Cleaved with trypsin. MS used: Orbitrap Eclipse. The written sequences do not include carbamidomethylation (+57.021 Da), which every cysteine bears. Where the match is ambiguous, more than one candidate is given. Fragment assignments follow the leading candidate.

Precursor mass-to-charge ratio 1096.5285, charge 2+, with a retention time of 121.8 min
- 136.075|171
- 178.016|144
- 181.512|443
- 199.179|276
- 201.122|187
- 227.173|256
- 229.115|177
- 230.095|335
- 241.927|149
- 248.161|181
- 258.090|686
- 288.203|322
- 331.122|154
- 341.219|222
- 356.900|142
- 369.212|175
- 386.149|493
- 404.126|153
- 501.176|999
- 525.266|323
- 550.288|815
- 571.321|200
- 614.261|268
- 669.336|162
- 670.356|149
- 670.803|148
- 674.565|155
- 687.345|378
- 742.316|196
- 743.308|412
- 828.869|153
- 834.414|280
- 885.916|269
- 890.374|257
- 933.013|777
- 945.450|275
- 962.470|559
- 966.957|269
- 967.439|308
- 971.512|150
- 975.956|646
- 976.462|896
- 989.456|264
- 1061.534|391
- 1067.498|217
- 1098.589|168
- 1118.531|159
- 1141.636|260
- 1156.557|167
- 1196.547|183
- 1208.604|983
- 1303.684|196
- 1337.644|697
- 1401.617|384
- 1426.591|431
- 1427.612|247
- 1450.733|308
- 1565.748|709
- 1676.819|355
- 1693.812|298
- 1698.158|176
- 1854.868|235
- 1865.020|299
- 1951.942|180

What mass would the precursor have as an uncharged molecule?
Applying (m/z − 1.00728) × 2 yields 2191.042 Da.

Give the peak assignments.
501.176 internal PCQD, 1208.604 y10, 976.462 y16(2+) 13C, 550.288 y5, 1565.748 y13, 1337.644 y11, 975.956 y16(2+), 962.470 y8, 386.149 internal PCQ, 1061.534 y9, 687.345 y6, 1676.819 y14-NH3, 1450.733 y12, 967.439 y16-NH3(2+), 1693.812 y14, 834.414 y7, 945.450 y8-NH3, 966.957 y16-H2O(2+), 614.261 internal PCQDL, 742.316 b7, 369.212 internal PTGI, 136.075 immonium Y, 669.336 y11(2+)

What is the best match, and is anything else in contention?
  AGLPCQDLEFVQFHPTGIY (99%)

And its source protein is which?
Succinate dehydrogenase [ubiquinone] flavoprotein subunit, mitochondrial (SDHA, P31040), residues 283 to 301.

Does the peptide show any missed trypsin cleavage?
It has none.

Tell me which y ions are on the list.
y5, y6, y7, y8, y9, y10, y11, y12, y13, y14 and y16.

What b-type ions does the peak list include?
b7.